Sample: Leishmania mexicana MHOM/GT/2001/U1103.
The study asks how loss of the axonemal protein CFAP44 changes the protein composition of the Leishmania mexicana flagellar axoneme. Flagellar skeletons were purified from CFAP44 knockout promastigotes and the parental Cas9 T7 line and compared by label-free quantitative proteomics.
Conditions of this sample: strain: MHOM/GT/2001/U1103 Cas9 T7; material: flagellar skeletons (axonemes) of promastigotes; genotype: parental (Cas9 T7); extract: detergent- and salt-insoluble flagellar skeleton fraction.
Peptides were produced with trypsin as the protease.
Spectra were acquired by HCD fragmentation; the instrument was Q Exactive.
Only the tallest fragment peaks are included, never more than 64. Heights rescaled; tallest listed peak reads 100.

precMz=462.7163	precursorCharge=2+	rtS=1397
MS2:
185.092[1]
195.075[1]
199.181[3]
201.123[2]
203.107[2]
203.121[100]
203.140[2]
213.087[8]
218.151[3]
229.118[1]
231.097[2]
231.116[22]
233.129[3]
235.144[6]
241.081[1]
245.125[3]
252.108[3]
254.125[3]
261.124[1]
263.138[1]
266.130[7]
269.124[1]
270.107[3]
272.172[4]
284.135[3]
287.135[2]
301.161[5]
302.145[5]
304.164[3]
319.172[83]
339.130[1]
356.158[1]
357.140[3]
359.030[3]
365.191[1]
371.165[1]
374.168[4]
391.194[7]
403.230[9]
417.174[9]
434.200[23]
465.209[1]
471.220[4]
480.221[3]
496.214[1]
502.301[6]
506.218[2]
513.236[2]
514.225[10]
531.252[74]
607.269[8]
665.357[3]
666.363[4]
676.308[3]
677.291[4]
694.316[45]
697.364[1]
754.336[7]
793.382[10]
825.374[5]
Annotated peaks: y_3 319.172; y_4 434.200; y_5 531.252; y_5 2+ 266.130; y_6 694.316; y_7 793.382; b_2 231.116; y_2-NH3 245.125; y_3-H2O 301.161; y_3-NH3 302.145; y_4-NH3 417.174; y_5-H2O 513.236; y_5-NH3 514.225; y_6-H2O 676.308; y_6-NH3 677.291; a_2 203.121; int(PD-CO) 185.092; int(PD) 213.087; int(YP-CO) 233.129; int(VY-CO) 235.144; int(YP) 261.124; int(VY) 263.138; int(PDG) 270.107; int(PDGS) 357.140
Putative IDs:
1) MVYPDGSR (99%)
Modified residues: none
Calculated mass: 923.4171 Da
Explained intensity: 80%
Cleavages seen: 5 of 7
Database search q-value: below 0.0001
Protein: Phosphatidylinositol 4-phosphate 5-kinase (LMXM_05_1080, E9AKL5)
Organism: Leishmania mexicana
Precursor neutral mass: 923.418 Da
Stretches of unproven order: G6-R8